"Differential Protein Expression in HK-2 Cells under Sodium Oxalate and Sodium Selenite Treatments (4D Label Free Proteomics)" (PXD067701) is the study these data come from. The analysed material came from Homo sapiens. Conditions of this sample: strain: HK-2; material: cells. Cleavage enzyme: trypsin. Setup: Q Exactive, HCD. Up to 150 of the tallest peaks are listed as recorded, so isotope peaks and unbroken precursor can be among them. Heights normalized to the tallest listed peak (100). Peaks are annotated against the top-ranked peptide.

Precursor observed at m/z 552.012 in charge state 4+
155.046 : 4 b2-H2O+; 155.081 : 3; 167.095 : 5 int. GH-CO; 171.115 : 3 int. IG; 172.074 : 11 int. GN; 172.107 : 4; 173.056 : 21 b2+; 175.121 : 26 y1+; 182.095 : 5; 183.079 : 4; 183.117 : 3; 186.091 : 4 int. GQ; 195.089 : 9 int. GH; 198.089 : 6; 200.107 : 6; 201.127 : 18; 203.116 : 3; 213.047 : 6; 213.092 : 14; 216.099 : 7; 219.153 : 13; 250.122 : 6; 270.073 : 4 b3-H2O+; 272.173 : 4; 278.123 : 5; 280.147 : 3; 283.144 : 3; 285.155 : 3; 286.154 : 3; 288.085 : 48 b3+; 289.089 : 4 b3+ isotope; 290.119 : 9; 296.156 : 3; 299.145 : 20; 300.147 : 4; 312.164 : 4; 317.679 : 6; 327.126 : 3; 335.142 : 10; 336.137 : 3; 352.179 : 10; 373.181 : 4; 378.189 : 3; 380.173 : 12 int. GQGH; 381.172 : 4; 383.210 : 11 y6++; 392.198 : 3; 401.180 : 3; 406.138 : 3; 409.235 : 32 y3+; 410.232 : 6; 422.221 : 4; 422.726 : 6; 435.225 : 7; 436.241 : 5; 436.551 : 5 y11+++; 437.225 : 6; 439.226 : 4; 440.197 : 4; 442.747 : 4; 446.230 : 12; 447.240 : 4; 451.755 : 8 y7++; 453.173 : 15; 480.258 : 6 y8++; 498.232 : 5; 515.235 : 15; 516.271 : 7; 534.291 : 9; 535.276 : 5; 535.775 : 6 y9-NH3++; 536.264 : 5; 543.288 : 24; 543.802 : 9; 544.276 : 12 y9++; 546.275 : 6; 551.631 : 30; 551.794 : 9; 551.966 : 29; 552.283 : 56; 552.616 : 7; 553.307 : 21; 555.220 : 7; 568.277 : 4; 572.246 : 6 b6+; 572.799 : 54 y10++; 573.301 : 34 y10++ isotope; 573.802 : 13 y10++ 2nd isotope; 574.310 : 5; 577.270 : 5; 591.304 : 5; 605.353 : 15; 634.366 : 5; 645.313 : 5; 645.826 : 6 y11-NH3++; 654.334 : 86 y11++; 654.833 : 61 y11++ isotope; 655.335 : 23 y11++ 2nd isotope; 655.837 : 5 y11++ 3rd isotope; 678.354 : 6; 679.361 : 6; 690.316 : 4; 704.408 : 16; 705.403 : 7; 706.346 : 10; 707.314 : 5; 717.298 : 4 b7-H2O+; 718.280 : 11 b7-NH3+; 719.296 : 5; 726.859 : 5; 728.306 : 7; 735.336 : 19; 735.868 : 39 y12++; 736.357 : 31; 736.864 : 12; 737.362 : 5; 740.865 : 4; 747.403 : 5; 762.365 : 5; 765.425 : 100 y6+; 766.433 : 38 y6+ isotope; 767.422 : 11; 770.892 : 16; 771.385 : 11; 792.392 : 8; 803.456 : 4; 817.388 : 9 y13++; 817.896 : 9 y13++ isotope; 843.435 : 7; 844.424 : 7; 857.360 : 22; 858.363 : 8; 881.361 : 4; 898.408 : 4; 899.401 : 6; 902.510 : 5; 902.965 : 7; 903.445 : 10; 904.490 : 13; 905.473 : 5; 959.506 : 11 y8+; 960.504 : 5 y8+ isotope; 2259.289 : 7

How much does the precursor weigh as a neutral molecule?
Computed: 2204.019 Da. Method: (m/z − 1.00728) × 4.

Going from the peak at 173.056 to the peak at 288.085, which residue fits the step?
It works out to 115.029, which fits aspartate (D) (residue mass 115.027).

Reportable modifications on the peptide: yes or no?
No modifications to list.

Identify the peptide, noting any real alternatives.
DGDIGNYYYGQGHPMKPHR - almost certain, 99%

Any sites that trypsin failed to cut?
No, none.

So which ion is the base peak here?
Ion y6+ is the peak at m/z 765.425: the last 6 residues (PMKPHR), charge 1+.